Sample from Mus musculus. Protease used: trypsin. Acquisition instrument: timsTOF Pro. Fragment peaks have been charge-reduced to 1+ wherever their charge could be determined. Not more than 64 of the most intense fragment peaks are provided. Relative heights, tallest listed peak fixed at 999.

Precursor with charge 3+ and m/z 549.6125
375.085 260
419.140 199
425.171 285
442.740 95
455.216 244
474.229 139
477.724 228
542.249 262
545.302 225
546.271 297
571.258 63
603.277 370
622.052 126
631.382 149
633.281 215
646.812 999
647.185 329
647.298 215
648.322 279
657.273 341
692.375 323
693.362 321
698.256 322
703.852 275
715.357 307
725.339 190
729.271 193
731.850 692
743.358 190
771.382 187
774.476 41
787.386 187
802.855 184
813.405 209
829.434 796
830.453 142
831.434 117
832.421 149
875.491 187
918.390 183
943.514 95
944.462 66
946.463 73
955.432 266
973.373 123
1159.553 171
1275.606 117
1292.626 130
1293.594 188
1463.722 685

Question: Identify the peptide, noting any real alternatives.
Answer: {"ALGISNFN(deam)HFQIER": "very high, 98%"}

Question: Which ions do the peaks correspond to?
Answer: y10++ at 646.812 | y6 at 829.434 | y12++ at 731.850 | y9++ at 603.277 | y5 at 692.375 | y8++ at 546.271 | y4 at 545.302 | y10 at 1292.626 | y7 at 944.462

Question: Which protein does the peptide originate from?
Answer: Aldo-keto reductase family 1 member B7 (Akr1b7, P21300), residues 156 to 169.

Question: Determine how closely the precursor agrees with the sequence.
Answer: Error in ppm: -3.4 (calculated m/z 549.6144).